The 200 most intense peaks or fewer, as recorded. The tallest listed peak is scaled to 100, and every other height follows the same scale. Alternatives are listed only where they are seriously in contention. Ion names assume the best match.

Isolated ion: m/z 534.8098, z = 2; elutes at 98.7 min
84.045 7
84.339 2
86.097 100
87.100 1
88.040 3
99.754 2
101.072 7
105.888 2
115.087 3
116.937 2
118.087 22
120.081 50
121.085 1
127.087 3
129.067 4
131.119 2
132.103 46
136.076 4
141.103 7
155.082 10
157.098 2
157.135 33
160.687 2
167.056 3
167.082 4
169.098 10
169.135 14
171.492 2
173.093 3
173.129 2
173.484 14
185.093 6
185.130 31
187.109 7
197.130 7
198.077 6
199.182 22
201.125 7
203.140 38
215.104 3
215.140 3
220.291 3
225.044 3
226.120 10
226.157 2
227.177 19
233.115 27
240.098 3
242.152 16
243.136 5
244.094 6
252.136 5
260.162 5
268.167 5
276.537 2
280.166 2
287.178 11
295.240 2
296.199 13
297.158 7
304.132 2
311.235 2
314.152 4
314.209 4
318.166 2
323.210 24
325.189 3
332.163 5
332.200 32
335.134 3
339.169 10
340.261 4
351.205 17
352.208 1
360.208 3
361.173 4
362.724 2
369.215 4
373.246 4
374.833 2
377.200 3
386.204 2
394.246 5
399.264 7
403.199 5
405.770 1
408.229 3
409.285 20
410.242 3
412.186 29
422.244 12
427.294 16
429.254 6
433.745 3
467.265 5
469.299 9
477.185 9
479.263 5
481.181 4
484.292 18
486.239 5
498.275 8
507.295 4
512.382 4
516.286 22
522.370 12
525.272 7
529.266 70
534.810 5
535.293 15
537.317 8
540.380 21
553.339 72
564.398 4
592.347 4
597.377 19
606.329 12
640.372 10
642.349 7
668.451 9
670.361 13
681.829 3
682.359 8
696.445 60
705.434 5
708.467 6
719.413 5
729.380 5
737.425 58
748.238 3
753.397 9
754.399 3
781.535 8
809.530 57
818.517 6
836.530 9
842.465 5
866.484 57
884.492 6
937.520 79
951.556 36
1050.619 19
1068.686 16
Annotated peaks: y1 (132.103); y2 (203.140); y4 (399.264); y6 (553.339); y7 (640.372); y8 (737.425); y9 (884.492); b2 (185.130); b3 (332.200); b4 (429.254); b5 (516.286); b7 (670.361); b9 (866.484); b10 (937.520); y8-H2O (719.413); b5-H2O (498.275); a2 (157.135); prec^2 (534.810); int(PG-CO) (127.087); int(PG) (155.082); int(PS-CO) (157.098); int(PS-H2O) (167.082); int(PV-CO) (169.135); int(PS) (185.093); int(PV) (197.130); int(PGP) (252.136); int(PVA) (268.167); int(FPS-H2O) (314.152); int(GPVA) (325.189); int(FPS) (332.163); int(PSPG) (339.169); int(PGPV) (351.205); int(PGPVA) (422.244); int(PSPGPV) (535.293); L/I immonium (86.097); F immonium (120.081); L/I immonium M+1 (87.100); F immonium M+1 (121.085); int(PGPV) M+1 (352.208)
Peptide candidates:
* ALFPSPGPVAL [99%]
Modified residues: none
Monoisotopic mass: 1067.6015 Da
Error: +3.3 ppm
Intensity explained: 46%
Source protein: Phospholipid scramblase 3 (PLSCR3, Q9NRY6)
Location: 50-60
Protein's organism: Homo sapiens
Neutral mass: 1067.605 Da
Residues whose order the peaks leave open: A1-L2, P6-G7, P8-V9
Probable second peptide in the scan: LLLSLPAGADV/2 at m/z 534.82, with y1 (118.087); b2 (227.177); y2 (233.115); b3 (340.261); y4 (361.173); b4 (427.294); y6 (529.266); b5 (540.380); y7 (642.349); b7 (708.467); y8 (729.380); b9 (836.530); y9 (842.465); b10 (951.556)

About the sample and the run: Biological source: Homo sapiens. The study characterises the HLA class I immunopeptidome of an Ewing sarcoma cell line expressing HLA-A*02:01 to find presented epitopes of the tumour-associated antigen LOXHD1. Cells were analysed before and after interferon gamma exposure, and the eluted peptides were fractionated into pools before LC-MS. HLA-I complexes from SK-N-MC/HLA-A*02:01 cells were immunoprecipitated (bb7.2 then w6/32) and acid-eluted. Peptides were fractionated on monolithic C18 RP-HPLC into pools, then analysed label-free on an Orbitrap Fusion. Conditions of this sample: run type: fraction series; strain: SK-N-MC expressing HLA-A*02:01; material: cells; health: Ewing sarcoma; treatment: untreated; extract: HLA class I peptides (bb7.2 immunoprecipitation); fraction: 1. Prep note: protease digestion skipped. Analysis was carried out on Orbitrap Fusion.